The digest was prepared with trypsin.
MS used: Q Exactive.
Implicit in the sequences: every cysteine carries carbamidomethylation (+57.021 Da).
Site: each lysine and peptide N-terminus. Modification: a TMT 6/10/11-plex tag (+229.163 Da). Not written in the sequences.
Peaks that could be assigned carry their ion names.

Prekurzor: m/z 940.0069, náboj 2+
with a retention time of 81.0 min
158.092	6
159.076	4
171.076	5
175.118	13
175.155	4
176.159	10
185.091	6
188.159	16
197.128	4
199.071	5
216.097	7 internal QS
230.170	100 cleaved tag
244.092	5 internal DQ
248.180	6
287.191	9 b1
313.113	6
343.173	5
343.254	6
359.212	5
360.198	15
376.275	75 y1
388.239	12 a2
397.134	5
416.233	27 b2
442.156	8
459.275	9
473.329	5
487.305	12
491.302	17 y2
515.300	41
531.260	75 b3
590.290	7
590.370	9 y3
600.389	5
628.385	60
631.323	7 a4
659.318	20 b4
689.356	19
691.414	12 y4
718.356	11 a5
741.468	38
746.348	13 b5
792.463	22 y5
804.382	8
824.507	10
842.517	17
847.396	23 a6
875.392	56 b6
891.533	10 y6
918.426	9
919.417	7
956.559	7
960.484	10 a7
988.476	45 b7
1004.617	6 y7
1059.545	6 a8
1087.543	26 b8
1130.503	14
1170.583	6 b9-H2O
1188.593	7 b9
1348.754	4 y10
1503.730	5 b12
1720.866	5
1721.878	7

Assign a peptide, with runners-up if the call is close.
GEDQSELVTTVDK
Match confidence: 99%
Looks chimeric with: EGVILTNESAASTGQPDNDVTEGQR, 3+, precursor 939.79. Ions: 175.12 y1, 360.20 y3, 515.30 b3, 590.29 y5, 628.39 b4, 689.36 y6, 741.47 b5, 804.38 y7, 842.52 b6, 918.43 y8, 956.56 b7, 1130.50 y10